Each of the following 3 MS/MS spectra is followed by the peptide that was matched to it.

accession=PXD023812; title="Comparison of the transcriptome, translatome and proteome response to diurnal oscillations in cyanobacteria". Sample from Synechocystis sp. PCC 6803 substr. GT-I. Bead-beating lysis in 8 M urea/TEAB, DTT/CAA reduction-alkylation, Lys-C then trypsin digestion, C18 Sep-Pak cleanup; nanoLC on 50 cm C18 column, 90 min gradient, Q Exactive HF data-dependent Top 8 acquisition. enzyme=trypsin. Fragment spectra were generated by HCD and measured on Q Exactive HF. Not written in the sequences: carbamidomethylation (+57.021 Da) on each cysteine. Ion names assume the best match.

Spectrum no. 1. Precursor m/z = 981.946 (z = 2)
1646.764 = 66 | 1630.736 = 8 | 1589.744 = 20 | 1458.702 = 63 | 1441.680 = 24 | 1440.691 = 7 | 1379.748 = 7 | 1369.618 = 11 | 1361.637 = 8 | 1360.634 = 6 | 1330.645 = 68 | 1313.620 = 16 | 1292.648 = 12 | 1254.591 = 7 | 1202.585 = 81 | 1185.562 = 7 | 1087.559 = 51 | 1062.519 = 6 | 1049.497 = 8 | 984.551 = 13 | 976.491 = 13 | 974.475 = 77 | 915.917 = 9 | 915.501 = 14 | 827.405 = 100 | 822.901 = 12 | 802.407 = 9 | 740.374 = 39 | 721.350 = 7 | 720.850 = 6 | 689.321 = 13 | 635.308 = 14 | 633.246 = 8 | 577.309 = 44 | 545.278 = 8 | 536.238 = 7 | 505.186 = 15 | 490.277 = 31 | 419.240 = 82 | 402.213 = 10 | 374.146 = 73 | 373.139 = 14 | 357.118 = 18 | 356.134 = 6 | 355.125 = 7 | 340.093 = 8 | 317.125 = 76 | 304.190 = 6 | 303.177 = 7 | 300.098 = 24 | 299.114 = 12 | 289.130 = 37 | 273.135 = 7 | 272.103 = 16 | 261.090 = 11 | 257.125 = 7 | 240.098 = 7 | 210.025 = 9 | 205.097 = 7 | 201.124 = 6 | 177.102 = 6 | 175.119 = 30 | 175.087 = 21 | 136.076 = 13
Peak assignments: 175.119 y1 +R | 419.240 y3 +PF | 490.277 y4 +A | 577.309 y5 +S | 740.374 y6 +Y | 827.405 y7 +S | 974.475 y8 +F | 1087.559 y9 +L | 1202.585 y10 +D | 1330.645 y11 +Q | 1458.702 y12 +Q | 1589.744 y13 +M | 1646.764 y14 +G | 317.125 b2 +NW(ox) | 374.146 b3 +G | 505.186 b4 +M | 633.246 b5 +Q | 402.213 y3-NH3 | 1185.562 y10-NH3 | 1313.620 y11-NH3 | 1440.691 y12-H2O | 1441.680 y12-NH3 | 720.850 y12-H2O 2+ | 915.917 y15-H2O 2+ | 299.114 b2-H2O | 300.098 b2-NH3 | 356.134 b3-H2O | 357.118 b3-NH3 | 289.130 a2 | 257.125 QQ internal | 136.076 imm. Y | 721.350 y12-H2O 2+ isotope
Best hit: NW(ox)GMQQDLFSYSAPFR
Estimated confidence: 0.99
Chemical formula: C89H123N23O26S
Likely co-fragmented peptide: GFMEQDDYELVVEEMK (2+), giving 205.097 b2 | 536.238 y4 | 635.308 y5 | 1254.591 y10 | 1369.618 y11

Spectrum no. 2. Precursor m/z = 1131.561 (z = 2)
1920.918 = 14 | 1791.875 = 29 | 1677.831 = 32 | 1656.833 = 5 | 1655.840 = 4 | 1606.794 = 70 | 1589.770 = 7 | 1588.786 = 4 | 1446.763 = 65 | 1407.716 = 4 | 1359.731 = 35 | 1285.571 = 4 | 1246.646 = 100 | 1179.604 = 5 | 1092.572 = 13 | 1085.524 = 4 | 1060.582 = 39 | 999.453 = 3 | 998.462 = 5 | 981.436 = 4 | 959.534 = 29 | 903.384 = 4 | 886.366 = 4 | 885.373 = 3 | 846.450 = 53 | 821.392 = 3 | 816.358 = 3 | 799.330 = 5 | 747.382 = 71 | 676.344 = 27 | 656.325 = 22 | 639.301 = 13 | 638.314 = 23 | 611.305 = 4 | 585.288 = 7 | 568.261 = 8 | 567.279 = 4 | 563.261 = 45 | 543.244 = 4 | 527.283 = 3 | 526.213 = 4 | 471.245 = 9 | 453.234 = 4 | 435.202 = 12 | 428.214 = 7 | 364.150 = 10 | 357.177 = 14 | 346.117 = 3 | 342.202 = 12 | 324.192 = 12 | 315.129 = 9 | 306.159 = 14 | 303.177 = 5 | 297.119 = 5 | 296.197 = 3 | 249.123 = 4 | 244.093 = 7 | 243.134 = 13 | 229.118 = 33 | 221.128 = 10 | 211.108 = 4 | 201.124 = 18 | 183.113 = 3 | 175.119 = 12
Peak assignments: 175.119 y1 +R | 306.159 y2 +M | 435.202 y3 +E | 563.261 y4 +Q | 676.344 y5 +I | 747.382 y6 +A | 846.450 y7 +V | 959.534 y8 +I | 1060.582 y9 +T | 1246.646 y11 +DA | 1359.731 y12 +I | 1446.763 y13 +S | 1606.794 y14 +C | 1677.831 y15 +A | 1791.875 y16 +N | 1920.918 y17 +E | 229.118 b2 +EV | 342.202 b3 +I | 471.245 b4 +E | 585.288 b5 +N | 656.325 b6 +A | 816.358 b7 +C | 903.384 b8 +S | 1588.786 y14-H2O | 1589.770 y14-NH3 | 211.108 b2-H2O | 324.192 b3-H2O | 453.234 b4-H2O | 567.279 b5-H2O | 568.261 b5-NH3 | 638.314 b6-H2O | 639.301 b6-NH3 | 799.330 b7-NH3 | 885.373 b8-H2O | 886.366 b8-NH3 | 998.462 b9-H2O | 999.453 b9-NH3 | 1285.571 b12-H2O | 201.124 a2 | 243.134 IE internal | 244.093 EN internal | 297.119 ENA-H2O internal | 315.129 ENA internal | 346.117 NAC internal | 357.177 IEN internal | 428.214 IENA internal
Best hit: EVIENACSIDATIVAIQEMR
Estimated confidence: 0.99
Chemical formula: C94H160N26O34S2

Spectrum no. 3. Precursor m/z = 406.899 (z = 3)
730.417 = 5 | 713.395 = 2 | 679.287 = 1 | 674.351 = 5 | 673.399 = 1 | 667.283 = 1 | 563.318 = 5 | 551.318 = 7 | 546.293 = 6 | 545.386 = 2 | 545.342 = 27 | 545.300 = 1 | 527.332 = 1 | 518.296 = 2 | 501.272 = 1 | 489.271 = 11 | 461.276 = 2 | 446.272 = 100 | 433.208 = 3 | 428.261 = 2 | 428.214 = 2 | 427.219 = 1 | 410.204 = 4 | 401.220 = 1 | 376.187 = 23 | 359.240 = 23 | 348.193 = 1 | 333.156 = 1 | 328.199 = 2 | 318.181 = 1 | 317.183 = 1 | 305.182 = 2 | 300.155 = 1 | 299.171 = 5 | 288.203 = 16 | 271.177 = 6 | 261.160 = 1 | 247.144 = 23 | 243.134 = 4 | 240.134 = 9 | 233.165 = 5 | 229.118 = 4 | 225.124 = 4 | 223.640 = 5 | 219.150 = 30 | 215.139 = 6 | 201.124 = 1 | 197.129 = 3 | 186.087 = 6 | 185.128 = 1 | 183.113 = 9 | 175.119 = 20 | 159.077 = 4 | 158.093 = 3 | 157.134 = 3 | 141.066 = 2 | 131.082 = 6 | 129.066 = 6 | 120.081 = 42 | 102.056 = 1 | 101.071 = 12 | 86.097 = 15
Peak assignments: 175.119 y1 +R | 288.203 y2 +I | 359.240 y3 +A | 446.272 y4 +S | 223.640 y4 2+ | 545.342 y5 +V | 673.399 y6 +Q | 730.417 y7 +G | 247.144 b2 +FV | 376.187 b3 +E | 489.271 b4 +L | 546.293 b5 +G | 674.351 b6 +Q | 158.093 y1-NH3 | 271.177 y2-NH3 | 428.261 y4-H2O | 527.332 y5-H2O | 328.199 y6-H2O 2+ | 713.395 y7-NH3 | 219.150 a2 | 348.193 a3 | 461.276 a4 | 518.296 a5 | 401.220 p-NH3 3+ | 131.082 SA-CO internal | 141.066 SA-H2O internal | 157.134 AI-CO internal | 159.077 SA internal | 185.128 AI internal | 186.087 GQ internal | 201.124 VE-CO internal | 215.139 EL-CO internal | 225.124 EL-H2O internal | 229.118 VE internal | 243.134 EL internal | 299.171 LGQ internal | 300.155 ELG internal | 428.214 ELGQ internal | 86.097 imm. L/I | 101.071 imm. Q | 102.056 imm. E | 120.081 imm. F
Best hit: FVELGQVSAIR
Estimated confidence: 0.99
Chemical formula: C55H91N15O16